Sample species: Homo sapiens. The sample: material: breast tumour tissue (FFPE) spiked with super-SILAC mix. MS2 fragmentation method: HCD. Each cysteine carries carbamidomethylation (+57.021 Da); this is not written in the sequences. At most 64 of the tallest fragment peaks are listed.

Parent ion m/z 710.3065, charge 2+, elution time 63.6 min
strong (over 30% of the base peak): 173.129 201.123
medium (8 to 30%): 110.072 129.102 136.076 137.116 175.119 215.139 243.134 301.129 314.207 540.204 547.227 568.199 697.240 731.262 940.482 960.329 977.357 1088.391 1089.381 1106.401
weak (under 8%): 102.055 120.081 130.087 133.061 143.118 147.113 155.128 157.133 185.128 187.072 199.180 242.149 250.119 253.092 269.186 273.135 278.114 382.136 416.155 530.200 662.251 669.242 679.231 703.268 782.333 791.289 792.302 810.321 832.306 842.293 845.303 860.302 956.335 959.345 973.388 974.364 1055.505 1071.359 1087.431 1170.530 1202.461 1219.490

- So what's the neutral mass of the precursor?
  1418.598 Da = 2 × (m/z − 1.00728).

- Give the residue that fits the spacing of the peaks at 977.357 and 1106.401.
  The spacing comes out at 129.044. That corresponds to glutamate (E), residue mass 129.043.

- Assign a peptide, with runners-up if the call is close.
  SLLEGQ[Deamidated]EDHYNN
Est. probability: 99%
Other contenders: n/a

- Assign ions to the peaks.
    173.13 a2
  201.12 b2
  136.08 imm Y
  977.36 y8
  110.07 imm H
  215.14 internal LE-CO
  243.13 internal LE
  1106.40 y9
  960.33 y8-NH3
  547.23 y4
  1089.38 y9-NH3
  314.21 b3
  1088.39 y9-H2O
  301.13 internal HY
  1219.49 y10
  382.14 internal EDH
  102.06 imm E
  530.20 y4-NH3
  253.09 internal DH
  133.06 y1
  1202.46 y10-NH3
  278.11 internal YN
  791.29 y6
  662.25 y5
  416.16 internal DHY
  250.12 internal YN-CO
  187.07 internal EG
  959.35 y8-H2O
  273.14 internal HY-CO

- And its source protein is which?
  Keratin, type I cytoskeletal 19 (KRT19, P08727), residues 382 to 393.

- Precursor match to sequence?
  That is an error of +2.4 ppm, since the calculated m/z is 710.3048.

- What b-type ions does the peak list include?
  b2 and b3.

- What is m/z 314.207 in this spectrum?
  Peak m/z 314.207 -> b3: the first 3 residues (SLL), charge 1+.